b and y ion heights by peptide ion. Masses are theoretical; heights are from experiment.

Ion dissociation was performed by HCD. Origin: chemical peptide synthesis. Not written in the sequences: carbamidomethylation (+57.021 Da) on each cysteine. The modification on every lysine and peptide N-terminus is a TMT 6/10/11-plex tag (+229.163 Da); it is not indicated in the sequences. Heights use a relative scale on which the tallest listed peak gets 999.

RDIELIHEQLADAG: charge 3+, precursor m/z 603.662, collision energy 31
969.593/120 = b6
831.954/480 = b12++
774.441/200 = b11++
738.922/320 = b10++
682.380/919 = b9++
618.351/999 = b8++
553.830/759 = b7++
501.298/40 = b2
485.300/280 = b6++
428.758/120 = b5++
372.216/80 = b4++
333.140/40 = y4
262.103/120 = y3
251.153/120 = b2++
147.076/320 = y2

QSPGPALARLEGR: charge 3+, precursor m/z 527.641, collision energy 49
1136.653/20 = y11
1039.601/10 = y10
982.579/10 = y9
951.546/10 = b8
767.425/120 = b6
701.405/10 = y6
696.388/20 = b5
630.368/10 = y5
612.346/100 = y12++
610.869/10 = b10++
599.335/999 = b4
568.830/200 = y11++
554.327/50 = b9++
542.314/40 = b3
520.304/70 = y10++
491.793/100 = y9++
474.267/260 = y4
445.261/859 = b2
443.267/20 = y8++
407.748/20 = y7++
361.183/150 = y3
358.229/759 = b1
351.206/40 = y6++
315.688/10 = y5++
232.140/889 = y2
181.095/10 = y3++
175.119/450 = y1

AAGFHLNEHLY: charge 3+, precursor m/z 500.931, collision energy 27
1069.563/130 = b8
940.520/30 = b7
925.453/20 = y7
826.477/40 = b6
788.394/150 = y6
713.393/70 = b5
675.310/90 = y5
660.357/70 = b10++
603.815/999 = b9++
576.334/350 = b4
535.285/619 = b8++
470.764/120 = b7++
463.230/30 = y7++
432.224/30 = y3
429.266/60 = b3
413.742/50 = b6++
357.200/210 = b5++
295.165/140 = y2
182.081/80 = y1

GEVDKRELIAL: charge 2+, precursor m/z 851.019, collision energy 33
1285.804/20 = y9
1186.736/30 = y8
1071.709/480 = y7
987.588/20 = b5
785.472/390 = b10++
749.953/460 = b9++
714.451/30 = y6
707.927/20 = y10++
693.411/220 = b8++
643.406/80 = y9++
636.869/190 = b7++
630.330/739 = b4
593.871/40 = y8++
572.348/90 = b6++
536.358/999 = y7++
515.303/50 = b3
416.234/100 = b2
287.192/30 = b1
203.139/10 = y2

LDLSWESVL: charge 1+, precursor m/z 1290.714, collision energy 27
1159.620/999 = b8
1060.551/649 = b7
973.519/919 = b6
844.477/360 = b5
658.397/549 = b4
571.365/390 = b3
458.281/500 = b2
343.254/140 = b1

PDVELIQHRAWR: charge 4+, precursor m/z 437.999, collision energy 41
783.445/10 = b5
725.395/10 = y5
670.361/140 = b4
604.836/50 = y9++
588.336/10 = y4
541.318/200 = b3
540.315/140 = y8++
483.773/140 = y7++
442.250/999 = b2
432.235/80 = y3
427.231/80 = y6++
363.201/60 = y5++
361.198/30 = y2
294.672/10 = y4++
175.119/210 = y1

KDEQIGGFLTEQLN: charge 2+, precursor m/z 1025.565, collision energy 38
1446.836/40 = b9
1333.752/110 = b8
1186.683/110 = b7
1129.662/70 = b6
1072.640/100 = b5
959.556/230 = b4
902.996/70 = b12++
838.967/140 = b11++
831.498/90 = b3
774.445/150 = b10++
723.922/430 = b9++
702.455/300 = b2
667.379/999 = b8++
593.845/999 = b7++
587.428/130 = b1
374.203/30 = y3
246.145/110 = y2
133.061/250 = y1

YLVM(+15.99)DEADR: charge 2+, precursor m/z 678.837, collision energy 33
1182.555/150 = b8
1067.528/30 = b7
996.491/70 = b6
964.440/70 = y8
867.448/180 = b5
851.356/30 = y7
752.421/40 = b4
605.386/370 = b3
605.253/90 = y5
506.318/410 = b2
490.226/889 = y4
393.234/460 = b1
361.183/290 = y3
175.119/999 = y1

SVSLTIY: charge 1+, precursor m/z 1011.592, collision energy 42
830.518/60 = b6
717.434/529 = b5
616.387/759 = b4
503.303/999 = b3
317.202/230 = b1
295.165/10 = y2

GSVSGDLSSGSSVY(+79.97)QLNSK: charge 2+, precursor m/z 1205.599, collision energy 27
1937.906/90 = y16
1678.825/420 = y13
1565.741/140 = y12
1478.709/230 = y11
1391.677/150 = y10
1349.675/110 = b13
1247.623/170 = y8
1163.574/150 = b11
1076.542/110 = b10
1062.507/110 = y18++
1061.523/150 = y6
1019.521/210 = b9
932.489/240 = b8
845.457/290 = b7
732.373/999 = b6
690.435/200 = y4
617.346/140 = b5
577.351/320 = y3
560.324/160 = b4
473.292/290 = b3
463.308/360 = y2
376.276/220 = y1
287.192/100 = b1

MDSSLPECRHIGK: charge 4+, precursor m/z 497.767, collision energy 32
763.386/80 = b5
721.840/30 = b10++
683.440/20 = y4
669.879/20 = y9++
653.310/20 = b9++
650.302/430 = b4
613.337/999 = y8++
564.811/120 = y7++
563.270/70 = b3
546.381/20 = y3
500.290/140 = y6++
476.238/50 = b2
446.922/10 = y9+++
433.297/100 = y2
409.227/300 = y8+++
376.276/20 = y1
361.211/10 = b1
333.862/10 = y6+++

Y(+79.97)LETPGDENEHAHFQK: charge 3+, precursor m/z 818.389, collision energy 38
1665.699/10 = b12
1637.787/30 = y12
1594.662/20 = b11
1483.713/20 = y10
1457.604/170 = b10
1368.686/10 = y9
1328.561/70 = b9
1214.518/80 = b8
1125.600/20 = y7
1085.475/230 = b7
1039.446/20 = b15++
996.558/80 = y6
990.984/20 = y15++
975.417/20 = b14++
970.448/50 = b6
901.883/40 = b13++
869.921/50 = y13++
859.499/410 = y5
833.353/140 = b12++
819.397/490 = y12++
816.374/509 = b4
788.462/709 = y4
770.871/20 = y11++
742.360/20 = y10++
715.327/410 = b3
684.847/110 = y9++
651.403/999 = y3
620.325/80 = y8++
586.284/160 = b2
563.304/40 = y7++
504.334/679 = y2
498.782/220 = y6++
473.200/300 = b1
430.253/90 = y5++
394.734/270 = y4++
376.276/529 = y1